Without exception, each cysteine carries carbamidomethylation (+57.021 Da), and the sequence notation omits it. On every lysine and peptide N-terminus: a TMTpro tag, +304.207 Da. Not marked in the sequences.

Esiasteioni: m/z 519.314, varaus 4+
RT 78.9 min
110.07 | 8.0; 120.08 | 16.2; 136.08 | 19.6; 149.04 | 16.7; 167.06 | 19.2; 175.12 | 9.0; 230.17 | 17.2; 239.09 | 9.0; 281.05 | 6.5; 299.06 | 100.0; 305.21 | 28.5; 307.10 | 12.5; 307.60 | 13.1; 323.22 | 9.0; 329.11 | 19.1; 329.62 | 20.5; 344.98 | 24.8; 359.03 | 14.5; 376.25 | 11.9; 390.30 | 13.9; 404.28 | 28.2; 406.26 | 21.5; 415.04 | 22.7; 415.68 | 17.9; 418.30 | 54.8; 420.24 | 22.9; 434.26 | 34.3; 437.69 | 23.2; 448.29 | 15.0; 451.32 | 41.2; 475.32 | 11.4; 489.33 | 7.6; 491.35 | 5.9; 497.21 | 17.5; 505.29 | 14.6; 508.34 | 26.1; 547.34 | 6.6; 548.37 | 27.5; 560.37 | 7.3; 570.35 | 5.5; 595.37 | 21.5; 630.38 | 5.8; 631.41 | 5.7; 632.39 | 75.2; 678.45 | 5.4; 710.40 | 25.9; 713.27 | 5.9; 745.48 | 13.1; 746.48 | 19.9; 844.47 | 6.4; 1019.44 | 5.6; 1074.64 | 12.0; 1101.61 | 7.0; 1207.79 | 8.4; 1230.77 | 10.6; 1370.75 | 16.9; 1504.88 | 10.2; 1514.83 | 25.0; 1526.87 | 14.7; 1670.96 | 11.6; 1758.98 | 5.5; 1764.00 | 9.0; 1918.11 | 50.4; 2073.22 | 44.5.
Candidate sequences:
1) VPEVDIKDPK, carrying a sodium ion in place of a proton (+21.982 Da) at an undetermined site [tentative]
Observed mass: 2073.227 Da
Interpreted peaks: 451.32 y(1) +K, 548.37 y(2) +P, 1230.77 y(5) +IKD(na), 1670.96 y(9), 404.28 b(1) +V, 630.38 b(3) +PE, 844.47 b(5) +VD, 1526.87 b(8) +IKD(na), 305.21 cleaved tag

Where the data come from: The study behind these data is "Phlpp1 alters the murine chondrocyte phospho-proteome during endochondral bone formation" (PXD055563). Biological source: Mus musculus. Sample details: material: chondrocytes; extract: total protein (unenriched); fraction: 06. Digestion: trypsin. Instrument | Orbitrap Fusion Lumos.